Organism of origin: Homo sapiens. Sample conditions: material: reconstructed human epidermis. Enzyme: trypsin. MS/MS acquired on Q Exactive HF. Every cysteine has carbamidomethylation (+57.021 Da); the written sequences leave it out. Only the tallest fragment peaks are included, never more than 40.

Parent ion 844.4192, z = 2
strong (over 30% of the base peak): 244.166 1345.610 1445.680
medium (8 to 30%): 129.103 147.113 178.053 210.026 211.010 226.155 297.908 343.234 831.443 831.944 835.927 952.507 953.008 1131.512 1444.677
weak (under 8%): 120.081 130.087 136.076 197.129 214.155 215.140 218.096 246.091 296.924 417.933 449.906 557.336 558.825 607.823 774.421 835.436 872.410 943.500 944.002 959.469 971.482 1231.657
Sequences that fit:
#1 NMLDTRVEGDVDVPK	99%
Modified residues: none
Elemental formula: C70H118N20O26S
Precursor error: -0.5 ppm
Intensity explained: 60%
Backbone bonds with an ion: 7 of 14
Neutral mass: 1686.824 Da
Order not fixed by the main ion series: N1-M2, L3-D4, T5-E8, G9-D10, V11-D12
Explained peaks: 147.113 -> y(1); 244.166 -> y(2); 343.234 -> y(3); 557.336 -> y(5); 607.823 -> y(11) 2+; 246.091 -> b(2); 959.469 -> b(8); 1131.512 -> b(10); 1345.610 -> b(12); 1444.677 -> b(13); 129.103 -> y(1)-H2O; 130.087 -> y(1)-NH3; 226.155 -> y(2)-H2O; 218.096 -> a(2); 197.129 -> internal VP; 1445.680 -> b(13) iso1